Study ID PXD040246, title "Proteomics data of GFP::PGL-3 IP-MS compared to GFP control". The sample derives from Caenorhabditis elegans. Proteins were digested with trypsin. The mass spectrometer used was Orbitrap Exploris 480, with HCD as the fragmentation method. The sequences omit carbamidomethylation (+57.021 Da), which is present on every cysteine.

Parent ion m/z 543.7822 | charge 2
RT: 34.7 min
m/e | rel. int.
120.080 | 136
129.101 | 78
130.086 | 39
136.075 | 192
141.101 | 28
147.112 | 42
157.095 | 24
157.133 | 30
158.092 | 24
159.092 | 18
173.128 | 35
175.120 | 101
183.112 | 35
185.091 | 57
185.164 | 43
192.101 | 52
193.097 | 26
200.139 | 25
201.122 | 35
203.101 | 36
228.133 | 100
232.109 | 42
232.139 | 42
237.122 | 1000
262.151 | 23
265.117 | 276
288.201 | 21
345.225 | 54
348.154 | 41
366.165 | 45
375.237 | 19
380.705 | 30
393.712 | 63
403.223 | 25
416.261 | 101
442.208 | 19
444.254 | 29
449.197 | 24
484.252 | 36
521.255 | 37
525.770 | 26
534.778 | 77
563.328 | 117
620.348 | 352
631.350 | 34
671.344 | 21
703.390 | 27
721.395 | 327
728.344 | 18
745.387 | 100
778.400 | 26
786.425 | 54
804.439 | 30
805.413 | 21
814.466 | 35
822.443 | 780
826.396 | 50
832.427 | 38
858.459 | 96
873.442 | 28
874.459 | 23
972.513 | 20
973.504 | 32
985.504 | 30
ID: TYTTGFALGR
Probability correct: 99%
Chemical formula: C49H75N13O15 | Explained intensity: 72% | Cleavages seen: 9 of 9 | Source protein: C2H2-type domain-containing protein (hinf-1, O45494) | Location: 479-488 | Organism: Caenorhabditis elegans
Assigned peaks: {"175.120": "y1 +R", "232.139": "y2 +G", "345.225": "y3 +L", "416.261": "y4 +A", "563.328": "y5 +F", "620.348": "y6 +G", "721.395": "y7 +T", "822.443": "y8 +T", "985.504": "y9 +Y", "265.117": "b2 +TY", "366.165": "b3 +T", "158.092": "y1-17", "703.390": "y7-18", "804.439": "y8-18", "805.413": "y8-17", "484.252": "y9-18^2", "348.154": "b3-18", "449.197": "b4-18", "237.122": "a2", "534.778": "precursor-18^2", "185.091": "TT-18 internal", "203.101": "TT internal", "120.080": "imm(F)", "136.075": "imm(Y)"}